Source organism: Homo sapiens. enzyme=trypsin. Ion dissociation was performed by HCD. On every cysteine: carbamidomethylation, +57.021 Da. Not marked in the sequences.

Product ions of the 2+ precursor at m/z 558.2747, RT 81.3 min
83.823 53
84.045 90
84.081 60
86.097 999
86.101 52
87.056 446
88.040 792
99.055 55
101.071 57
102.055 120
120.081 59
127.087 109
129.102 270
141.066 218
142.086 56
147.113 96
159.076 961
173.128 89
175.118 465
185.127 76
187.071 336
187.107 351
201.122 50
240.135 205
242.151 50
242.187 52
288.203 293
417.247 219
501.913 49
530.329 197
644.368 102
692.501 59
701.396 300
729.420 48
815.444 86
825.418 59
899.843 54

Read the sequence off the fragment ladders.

The precursor's neutral mass is 1114.535 Da, given m/z 558.2747 and charge 2+.

y series, reading in from the C-terminus, initial value water plus a proton (19.018):
y1 175.118: +156.100 = R
y2 288.203: +113.085 = L/I
y3 417.247: +129.044 = maybe E
y4 530.329: +113.082 = L/I
y5 644.368: +114.039 = N
y6 701.396: +57.028 = G
y7 815.444: +114.048 = N
Interval from the last y ion to the full peptide (MH+): 300.10 = an unresolved gap

Sequence with mass gaps: [300.10]NGNL[129.044]LR. Mass does not tell L from I, so L stands for either.

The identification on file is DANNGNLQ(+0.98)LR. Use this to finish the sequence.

DAN weighs 300.107, for the gap of 300.10.
Q(+0.98) weighs 129.043, for the gap of 129.044.
Its calculated mass is 1114.537 Da, and the precursor gives 1114.535.

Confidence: 99%
Peaks accounted for: 86.10: immonium L/I, 87.06: immonium N, 88.04: a(1)+, 159.08: a(2)+, 175.12: y(1)+, 187.07: b(2)+, 288.20: y(2)+, 417.25: y(3)+, 530.33: y(4)+, 644.37: y(5)+, 701.40: y(6)+, 815.44: y(7)+